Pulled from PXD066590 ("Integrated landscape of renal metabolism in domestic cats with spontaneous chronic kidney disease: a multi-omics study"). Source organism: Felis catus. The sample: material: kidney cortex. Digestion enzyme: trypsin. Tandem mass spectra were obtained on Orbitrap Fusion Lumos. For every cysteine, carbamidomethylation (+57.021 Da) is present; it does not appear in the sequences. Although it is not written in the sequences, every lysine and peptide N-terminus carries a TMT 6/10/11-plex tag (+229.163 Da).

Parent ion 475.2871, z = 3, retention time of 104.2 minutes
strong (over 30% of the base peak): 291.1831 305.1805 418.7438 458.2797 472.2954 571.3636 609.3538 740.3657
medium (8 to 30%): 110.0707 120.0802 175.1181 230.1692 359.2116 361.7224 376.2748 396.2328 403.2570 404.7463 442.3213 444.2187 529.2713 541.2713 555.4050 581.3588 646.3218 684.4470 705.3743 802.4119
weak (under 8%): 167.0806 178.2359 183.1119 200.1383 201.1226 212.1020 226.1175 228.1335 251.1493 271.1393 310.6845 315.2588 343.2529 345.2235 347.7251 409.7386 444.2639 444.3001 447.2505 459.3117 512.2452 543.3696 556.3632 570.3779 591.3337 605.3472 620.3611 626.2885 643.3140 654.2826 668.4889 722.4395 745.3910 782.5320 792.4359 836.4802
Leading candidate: LVLINTPPGDR
Estimated probability: 90%
Mods: only the fixed ones
Elemental formula: C61[13C]4H111N16[15N]O18
Calculated mass: 1422.8398 Da
Matched intensity: 10%
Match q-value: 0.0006
From protein: Hydroxypyruvate isomerase (putative) (HYI, A0ABI8AF89)
Protein positions: 59-69
Organism: Felis catus
Precursor neutral mass: 1422.839 Da
Fragment ions: y(1) = 175.1181, y(4) = 444.2187, y(5) = 541.2713, y(5)²⁺ = 271.1393, b(1) = 343.2529, b(2) = 442.3213, b(3) = 555.4050, b(4) = 668.4889, b(5) = 782.5320, a(1) = 315.2588, intact tag = 230.1692